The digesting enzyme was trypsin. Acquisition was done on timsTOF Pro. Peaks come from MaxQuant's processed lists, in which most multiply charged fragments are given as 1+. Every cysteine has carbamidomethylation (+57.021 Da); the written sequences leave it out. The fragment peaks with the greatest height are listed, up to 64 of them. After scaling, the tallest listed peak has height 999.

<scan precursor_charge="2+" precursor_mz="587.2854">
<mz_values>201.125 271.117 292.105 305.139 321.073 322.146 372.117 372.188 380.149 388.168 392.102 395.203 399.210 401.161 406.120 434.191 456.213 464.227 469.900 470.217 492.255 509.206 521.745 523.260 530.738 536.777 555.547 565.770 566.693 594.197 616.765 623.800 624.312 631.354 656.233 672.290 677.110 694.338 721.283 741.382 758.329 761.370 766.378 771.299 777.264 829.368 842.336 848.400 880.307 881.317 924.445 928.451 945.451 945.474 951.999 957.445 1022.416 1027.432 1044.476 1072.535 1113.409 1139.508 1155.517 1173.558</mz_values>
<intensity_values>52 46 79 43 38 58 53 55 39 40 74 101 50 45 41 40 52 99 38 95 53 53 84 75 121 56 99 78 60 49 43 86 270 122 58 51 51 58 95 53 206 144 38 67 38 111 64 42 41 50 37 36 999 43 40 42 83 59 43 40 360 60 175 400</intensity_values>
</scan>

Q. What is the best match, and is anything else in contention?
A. IDPSHTQGYR
Confidence: secure, 99%

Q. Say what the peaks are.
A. 201.13 a2, 372.19 y6-H2O++, 395.20 y3, 464.23 y8-H2O++, 521.75 y9-H2O++, 523.26 y4, 530.74 y9++, 624.31 y5, 761.37 y6, 848.40 y7, 945.45 y8, 1173.56 prec